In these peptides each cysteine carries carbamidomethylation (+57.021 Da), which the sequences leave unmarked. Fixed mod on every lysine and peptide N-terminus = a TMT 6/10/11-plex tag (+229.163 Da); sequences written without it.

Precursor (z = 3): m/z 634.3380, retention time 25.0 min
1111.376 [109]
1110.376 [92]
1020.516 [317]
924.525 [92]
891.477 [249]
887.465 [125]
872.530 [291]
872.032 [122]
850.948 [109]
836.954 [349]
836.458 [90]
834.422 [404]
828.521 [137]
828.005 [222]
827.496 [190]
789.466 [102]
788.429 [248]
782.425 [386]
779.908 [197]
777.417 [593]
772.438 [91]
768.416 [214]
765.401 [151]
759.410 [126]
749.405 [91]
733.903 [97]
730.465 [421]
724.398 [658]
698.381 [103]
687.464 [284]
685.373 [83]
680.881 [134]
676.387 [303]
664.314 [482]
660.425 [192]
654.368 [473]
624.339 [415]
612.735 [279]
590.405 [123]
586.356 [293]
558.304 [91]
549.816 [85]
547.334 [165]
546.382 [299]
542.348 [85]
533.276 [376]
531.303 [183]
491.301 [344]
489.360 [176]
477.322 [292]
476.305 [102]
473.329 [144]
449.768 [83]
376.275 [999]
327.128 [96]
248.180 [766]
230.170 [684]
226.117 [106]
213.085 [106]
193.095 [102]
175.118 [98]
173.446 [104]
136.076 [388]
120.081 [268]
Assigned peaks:
Imm-F	120.081
Imm-Y	136.076
intact tag	230.170
y1	376.275
b2	476.305
y2	491.301
b3	547.334
y3	654.368
b4	676.387
b5-H2O	759.410
y4-NH3	765.401
y4	782.425
b6	891.477
b7	1020.516
Rank 1: VFAETNEVQYDK [99%]
PTMs: only the fixed ones
Chemical formula: C80[13C]8H135N17[15N]2O27
Theoretical neutral mass: 1899.9984 Da
Error: -3.3 ppm
Matched intensity: 32%
Cleavages seen: 9 of 11
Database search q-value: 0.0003
Neutral mass: 1899.992 Da
Order taken from the database: V1-F2, T5-N6

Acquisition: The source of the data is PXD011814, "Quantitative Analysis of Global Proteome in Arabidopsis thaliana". Source species: Arabidopsis thaliana. Experimental condition: material: seedling. The peptides come from proteins digested with trypsin. The spectra come from Q Exactive, and fragmentation was by HCD.